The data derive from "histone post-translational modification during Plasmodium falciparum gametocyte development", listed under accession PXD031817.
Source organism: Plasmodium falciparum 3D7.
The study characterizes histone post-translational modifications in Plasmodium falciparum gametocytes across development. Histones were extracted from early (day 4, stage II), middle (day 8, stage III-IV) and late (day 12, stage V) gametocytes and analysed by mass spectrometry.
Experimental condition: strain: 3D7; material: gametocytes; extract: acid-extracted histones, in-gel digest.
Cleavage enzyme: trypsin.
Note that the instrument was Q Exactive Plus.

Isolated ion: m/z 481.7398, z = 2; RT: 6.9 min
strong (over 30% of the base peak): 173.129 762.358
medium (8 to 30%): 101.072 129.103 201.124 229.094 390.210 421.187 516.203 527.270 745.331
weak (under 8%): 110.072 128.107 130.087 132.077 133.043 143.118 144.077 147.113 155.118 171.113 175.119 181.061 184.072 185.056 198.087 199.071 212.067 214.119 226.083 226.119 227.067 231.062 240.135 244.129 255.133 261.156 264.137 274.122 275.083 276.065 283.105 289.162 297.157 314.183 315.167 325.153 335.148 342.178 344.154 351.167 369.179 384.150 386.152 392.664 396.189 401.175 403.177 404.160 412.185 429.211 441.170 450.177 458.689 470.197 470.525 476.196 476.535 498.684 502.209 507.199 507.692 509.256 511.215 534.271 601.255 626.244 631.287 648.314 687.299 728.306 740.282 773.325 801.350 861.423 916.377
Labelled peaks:
y1 147.11
y2 261.16
y3 421.19
y4 534.27
y5 648.31
y6 762.36
y7 861.42
b2 201.12
b3 315.17
b4 429.21
y1-H2O 129.10
y1-NH3 130.09
y2-NH3 244.13
y3-H2O 403.18
y3-NH3 404.16
y5-NH3 631.29
y6-NH3 745.33
b3-H2O 297.16
b4-NH3 412.19
a2 173.13
internal VN 214.12
internal NN 229.09
internal IC[Carbamidomethyl] 274.12
internal C[Carbamidomethyl]N 275.08
internal NNI 342.18
internal NNIC[Carbamidomethyl] 502.21
imm. C(cam) 133.04
Best hit: TVNNIC[Carbamidomethyl]NK - secure, 99%
Formula: C38H67N13O14S
Precursor error: -0.1 ppm
Share of listed intensity explained: 58%
Bond coverage: 7 of 7
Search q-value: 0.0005
Source protein: Mitochondrial-processing peptidase subunit beta, putative (PF3D7_0933600, Q8I2I2)
Neutral mass: 961.465 Da